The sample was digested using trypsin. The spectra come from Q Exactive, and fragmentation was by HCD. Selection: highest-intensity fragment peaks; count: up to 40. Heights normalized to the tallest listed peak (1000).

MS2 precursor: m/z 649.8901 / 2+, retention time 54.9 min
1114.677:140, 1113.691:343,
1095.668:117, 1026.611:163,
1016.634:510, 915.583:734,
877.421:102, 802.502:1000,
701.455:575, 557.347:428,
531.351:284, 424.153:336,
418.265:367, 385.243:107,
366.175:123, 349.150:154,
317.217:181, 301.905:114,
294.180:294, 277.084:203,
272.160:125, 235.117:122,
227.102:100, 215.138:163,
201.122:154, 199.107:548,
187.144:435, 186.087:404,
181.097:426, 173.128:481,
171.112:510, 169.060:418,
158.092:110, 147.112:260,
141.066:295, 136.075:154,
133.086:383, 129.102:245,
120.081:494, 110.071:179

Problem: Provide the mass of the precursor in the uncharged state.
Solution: The calculation (m/z − 1.00728) × 2 returns 1297.766 Da.

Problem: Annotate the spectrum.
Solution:
mz,ion
147.11,y(1) +K
317.22,y(3) +GL
418.27,y(4) +T
531.35,y(5) +L
701.46,y(7) +GI
802.50,y(8) +T
915.58,y(9) +L
1016.63,y(10) +T
1113.69,y(11) +P
557.35,y(11)++
186.09,b(2) +AN
129.10,y(1)-H2O
1095.67,y(11)-H2O
169.06,b(2)-NH3
366.18,b(4)-H2O
158.09,a(2)
171.11,internal GI
181.10,internal PT-H2O
187.14,internal TL-CO
199.11,internal PT
215.14,internal TL
272.16,internal LTG
385.24,internal LTGI

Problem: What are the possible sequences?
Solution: ANPTLTGILTGLK (very strong)

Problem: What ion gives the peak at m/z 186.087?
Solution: The peak at m/z 186.087 is assigned to b(2), which represents the first 2 residues (AN), charge 1+.